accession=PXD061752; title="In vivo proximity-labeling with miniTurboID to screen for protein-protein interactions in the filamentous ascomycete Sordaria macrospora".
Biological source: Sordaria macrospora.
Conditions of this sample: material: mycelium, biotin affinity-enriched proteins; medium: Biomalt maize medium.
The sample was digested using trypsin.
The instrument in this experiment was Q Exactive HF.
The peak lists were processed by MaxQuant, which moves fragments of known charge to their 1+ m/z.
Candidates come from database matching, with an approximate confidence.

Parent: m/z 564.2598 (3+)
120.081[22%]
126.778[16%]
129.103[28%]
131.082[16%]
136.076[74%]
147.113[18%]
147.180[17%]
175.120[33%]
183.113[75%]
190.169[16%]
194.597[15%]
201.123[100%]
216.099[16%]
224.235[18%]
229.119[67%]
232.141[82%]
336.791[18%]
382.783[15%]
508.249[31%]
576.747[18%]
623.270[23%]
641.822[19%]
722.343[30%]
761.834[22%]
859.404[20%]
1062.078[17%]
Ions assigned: 175.120 y1; 232.141 y2; 508.249 y4; 623.270 y5; 722.343 y6; 859.404 y7; 229.119 b2; 201.123 a2; 216.099 internal-TN; 120.081 imm F
Possible identities: {"IDTGTNTEHVDFEGR": 0.99}
Molecular formula: C70H107N21O28
Precursor mass error: -1.1 ppm
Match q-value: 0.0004
Measured neutral mass: 1689.758 Da
Specificity: one end was not made by the enzyme
Order taken from the database: I1-D2, T3-E8, F12-E13